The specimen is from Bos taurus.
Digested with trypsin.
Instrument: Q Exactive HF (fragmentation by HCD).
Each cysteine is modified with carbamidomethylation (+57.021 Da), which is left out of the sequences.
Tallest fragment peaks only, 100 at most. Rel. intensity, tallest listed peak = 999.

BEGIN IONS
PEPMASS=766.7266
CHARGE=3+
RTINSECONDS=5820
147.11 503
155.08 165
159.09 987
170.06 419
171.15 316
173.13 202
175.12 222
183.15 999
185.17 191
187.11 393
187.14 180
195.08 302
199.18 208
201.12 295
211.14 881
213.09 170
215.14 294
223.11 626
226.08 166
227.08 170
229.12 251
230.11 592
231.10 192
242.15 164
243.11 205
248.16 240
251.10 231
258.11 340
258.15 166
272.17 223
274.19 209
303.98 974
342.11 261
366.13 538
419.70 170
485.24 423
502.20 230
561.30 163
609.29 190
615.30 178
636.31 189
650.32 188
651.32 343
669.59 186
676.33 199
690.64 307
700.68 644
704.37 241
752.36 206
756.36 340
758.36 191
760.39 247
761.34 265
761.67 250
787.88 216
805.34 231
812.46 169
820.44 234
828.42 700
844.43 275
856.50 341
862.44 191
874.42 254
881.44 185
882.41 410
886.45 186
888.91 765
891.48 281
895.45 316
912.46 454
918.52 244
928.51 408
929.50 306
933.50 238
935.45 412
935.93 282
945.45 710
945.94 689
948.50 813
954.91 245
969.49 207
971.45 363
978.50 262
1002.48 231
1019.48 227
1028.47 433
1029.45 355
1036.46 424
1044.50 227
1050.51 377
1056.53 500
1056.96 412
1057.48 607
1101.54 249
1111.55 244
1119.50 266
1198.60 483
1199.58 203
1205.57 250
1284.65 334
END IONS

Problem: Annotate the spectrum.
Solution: y1 +K = 147.11, y2 +T = 248.16, y5 +ELC = 650.32, y7 +MT = 882.41, y12^2 = 752.36, y13^2 +A = 787.88, y15^2 +SD = 888.91, y16^2 +I = 945.45, y18^2 +PL = 1050.51, y18^3 = 700.68, a2 = 171.15, W immonium = 159.09

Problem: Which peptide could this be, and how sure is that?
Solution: VVPLISDAGLQWHMTELCTK
Confidence: firm, 99%